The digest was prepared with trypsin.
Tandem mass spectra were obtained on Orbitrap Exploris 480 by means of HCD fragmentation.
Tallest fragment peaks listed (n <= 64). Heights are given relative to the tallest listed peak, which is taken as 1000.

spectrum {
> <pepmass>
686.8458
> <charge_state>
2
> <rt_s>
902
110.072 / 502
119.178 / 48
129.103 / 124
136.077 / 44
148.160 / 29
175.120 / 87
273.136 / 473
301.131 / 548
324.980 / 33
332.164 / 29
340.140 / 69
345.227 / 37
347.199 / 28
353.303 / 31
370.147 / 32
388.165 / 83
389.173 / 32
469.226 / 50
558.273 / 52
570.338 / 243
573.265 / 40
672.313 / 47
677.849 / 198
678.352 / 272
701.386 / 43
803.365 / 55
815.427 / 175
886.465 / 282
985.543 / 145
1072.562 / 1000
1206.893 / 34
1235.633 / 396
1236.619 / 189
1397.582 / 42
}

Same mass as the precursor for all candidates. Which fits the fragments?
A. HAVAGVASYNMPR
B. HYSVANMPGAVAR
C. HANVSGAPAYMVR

B, that is, HYSVANMPGAVAR.

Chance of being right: 99%
Ions assigned: 175.120: y1; 345.227: y3; 570.338: y6; 701.386: y7; 815.427: y8; 886.465: y9; 985.543: y10; 1072.562: y11; 1235.633: y12; 301.131: b2; 388.165: b3; 558.273: b5; 672.313: b6; 803.365: b7; 370.147: b3-H2O; 469.226: b4-H2O; 273.136: a2; 677.849: prec-H2O²⁺; 110.072: imm. H; 136.077: imm. Y; 678.352: prec-H2O²⁺ iso1